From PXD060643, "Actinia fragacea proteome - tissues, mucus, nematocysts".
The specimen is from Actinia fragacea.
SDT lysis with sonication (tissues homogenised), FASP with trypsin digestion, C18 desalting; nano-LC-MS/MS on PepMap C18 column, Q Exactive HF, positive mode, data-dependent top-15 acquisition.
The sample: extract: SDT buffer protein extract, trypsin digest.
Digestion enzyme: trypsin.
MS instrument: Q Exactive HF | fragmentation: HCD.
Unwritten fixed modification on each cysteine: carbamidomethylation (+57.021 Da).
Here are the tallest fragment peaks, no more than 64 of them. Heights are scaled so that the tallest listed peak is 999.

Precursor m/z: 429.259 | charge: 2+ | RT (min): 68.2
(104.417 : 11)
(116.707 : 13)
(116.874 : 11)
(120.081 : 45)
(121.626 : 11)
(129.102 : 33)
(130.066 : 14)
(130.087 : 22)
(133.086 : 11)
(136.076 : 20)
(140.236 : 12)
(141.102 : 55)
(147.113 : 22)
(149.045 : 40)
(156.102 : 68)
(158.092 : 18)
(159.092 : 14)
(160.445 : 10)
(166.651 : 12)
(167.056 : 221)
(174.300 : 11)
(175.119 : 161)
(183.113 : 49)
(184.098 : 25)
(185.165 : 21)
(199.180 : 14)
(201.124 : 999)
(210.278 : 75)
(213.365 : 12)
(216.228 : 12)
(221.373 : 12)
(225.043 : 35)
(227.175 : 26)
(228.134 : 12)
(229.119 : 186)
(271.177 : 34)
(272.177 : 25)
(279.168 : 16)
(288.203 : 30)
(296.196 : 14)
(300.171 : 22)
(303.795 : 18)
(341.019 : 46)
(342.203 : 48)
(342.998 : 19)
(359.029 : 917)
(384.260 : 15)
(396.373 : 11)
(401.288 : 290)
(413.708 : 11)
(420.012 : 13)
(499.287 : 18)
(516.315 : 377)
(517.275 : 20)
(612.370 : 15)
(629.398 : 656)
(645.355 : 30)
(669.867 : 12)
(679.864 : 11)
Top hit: LDLDILR
Assignment confidence: more likely than not, 75%
Not ruled out: IDLDLLR (less likely, 10%); IDIDLLR (less likely, 10%)
Precursor neutral mass: 856.503 Da
Peak assignments, taking the likeliest candidate:
201.124  a2
629.398  y5
516.315  y4
401.288  y3
229.119  b2
175.119  y1
342.203  b3
271.177  y2-NH3
288.203  y2
227.175  internal-IL
499.287  y4-NH3
158.092  y1-NH3
384.260  y3-NH3
612.370  y5-NH3
199.180  internal-IL-CO